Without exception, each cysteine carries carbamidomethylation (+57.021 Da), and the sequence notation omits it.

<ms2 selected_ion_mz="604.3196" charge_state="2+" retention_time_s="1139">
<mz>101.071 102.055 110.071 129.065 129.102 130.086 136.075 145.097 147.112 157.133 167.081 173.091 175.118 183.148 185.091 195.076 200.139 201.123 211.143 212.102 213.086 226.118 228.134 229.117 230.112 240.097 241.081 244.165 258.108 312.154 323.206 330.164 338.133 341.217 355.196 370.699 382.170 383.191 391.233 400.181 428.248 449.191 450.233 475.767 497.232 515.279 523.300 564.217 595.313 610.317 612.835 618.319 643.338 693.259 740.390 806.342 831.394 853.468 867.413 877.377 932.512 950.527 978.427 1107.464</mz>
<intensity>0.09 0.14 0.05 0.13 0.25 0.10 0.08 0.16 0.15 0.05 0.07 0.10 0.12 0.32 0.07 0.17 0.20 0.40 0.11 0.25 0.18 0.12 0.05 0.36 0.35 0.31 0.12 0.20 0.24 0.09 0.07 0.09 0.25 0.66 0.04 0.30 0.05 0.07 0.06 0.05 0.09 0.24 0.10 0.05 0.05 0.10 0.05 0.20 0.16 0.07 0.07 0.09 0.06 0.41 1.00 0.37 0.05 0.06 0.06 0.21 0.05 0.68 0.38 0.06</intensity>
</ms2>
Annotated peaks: y1+ +K = 147.112, y2+ +P = 244.165, y3+ +P = 341.217, y4+ +S = 428.248, y5+ +S = 515.279, y6+ +Q = 643.338, y7+ +P = 740.390, y7++ = 370.699, y8+ +L = 853.468, y9+ +P = 950.527, y9++ = 475.767, b2+ +QE = 258.108, b8+ = 867.413, y1-H2O+ = 129.102, y1-NH3+ = 130.086, y3-H2O+ = 323.206, y9-H2O+ = 932.512, b2-H2O+ = 240.097, b2-NH3+ = 241.081, b3-NH3+ = 338.133, b4-H2O+ = 450.233, a1+ = 101.071, a2+ = 230.112, precursor-H2O++ = 595.313, SP-H2O internal = 167.081, PL-CO internal = 183.148, SP internal = 185.091, PL internal = 211.143, PQ internal = 226.118, PQSS internal = 400.181, PQSSP internal = 497.232, PLPQSS internal = 610.317, Imm-E = 102.055
Match: QEPLPQSSPPK
Probability: 0.99
Other possibilities: none in contention
Chemical formula: C53H86N14O18
Calculated monoisotopic mass: 1206.6245 Da
Precursor error: +0.2 ppm
Backbone bonds with an ion: 9 of 10
Precursor neutral mass: 1206.625 Da
Residues whose order the peaks leave open: Q1-E2

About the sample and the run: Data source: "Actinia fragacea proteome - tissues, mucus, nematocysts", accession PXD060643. Species sampled: Actinia fragacea. Experimental condition: extract: SDT buffer protein extract, trypsin digest. Proteins were proteolysed with trypsin. What were the spectra measured on? Q Exactive HF.